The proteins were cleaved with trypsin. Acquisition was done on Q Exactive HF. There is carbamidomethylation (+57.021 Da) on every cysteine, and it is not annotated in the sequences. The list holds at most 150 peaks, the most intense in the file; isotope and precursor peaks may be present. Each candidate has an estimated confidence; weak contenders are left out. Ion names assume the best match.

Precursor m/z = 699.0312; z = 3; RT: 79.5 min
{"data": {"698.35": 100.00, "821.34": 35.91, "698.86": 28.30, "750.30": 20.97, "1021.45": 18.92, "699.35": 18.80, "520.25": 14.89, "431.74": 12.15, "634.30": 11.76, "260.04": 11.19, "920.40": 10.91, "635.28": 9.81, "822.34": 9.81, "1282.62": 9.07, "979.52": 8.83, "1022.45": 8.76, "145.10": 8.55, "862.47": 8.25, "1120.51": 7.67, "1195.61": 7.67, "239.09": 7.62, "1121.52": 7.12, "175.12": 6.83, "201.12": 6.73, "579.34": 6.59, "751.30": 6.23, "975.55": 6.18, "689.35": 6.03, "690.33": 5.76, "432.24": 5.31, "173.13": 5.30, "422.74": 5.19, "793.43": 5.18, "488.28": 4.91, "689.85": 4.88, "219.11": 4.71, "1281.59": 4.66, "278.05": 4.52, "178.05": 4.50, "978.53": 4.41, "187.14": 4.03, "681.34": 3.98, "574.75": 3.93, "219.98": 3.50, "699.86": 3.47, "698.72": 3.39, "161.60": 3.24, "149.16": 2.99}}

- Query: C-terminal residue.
  It is arginine (R).

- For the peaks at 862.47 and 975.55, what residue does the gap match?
  Taking the difference yields 113.08, in agreement with leucine or isoleucine (L/I), residue mass 113.08.

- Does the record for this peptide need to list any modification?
  No modification to report.

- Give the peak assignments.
  y1 = 175.12; y6 = 520.25; y7 = 635.28; y8 = 750.30; y9 = 821.34; y10 = 920.40; y11 = 1021.45; y12 = 1120.51; y20²⁺ = 979.52; b8 = 862.47; b8²⁺ = 431.74; b9 = 975.55; b9²⁺ = 488.28; b8-H2O²⁺ = 422.74; b11-H2O²⁺ = 579.34; int VT-CO = 173.13; int VT = 201.12; b8²⁺ 13C = 432.24; y9 13C = 822.34; y11 13C = 1022.45; y12 13C = 1121.52

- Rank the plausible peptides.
  HKPVDITAIVTVADDGGSSGR, firm, 99%

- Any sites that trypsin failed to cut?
  None were missed.

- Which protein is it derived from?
  Gluconeogenesis factor (BATR1942_15285, A0ABM5M1P4), residues 25 to 45.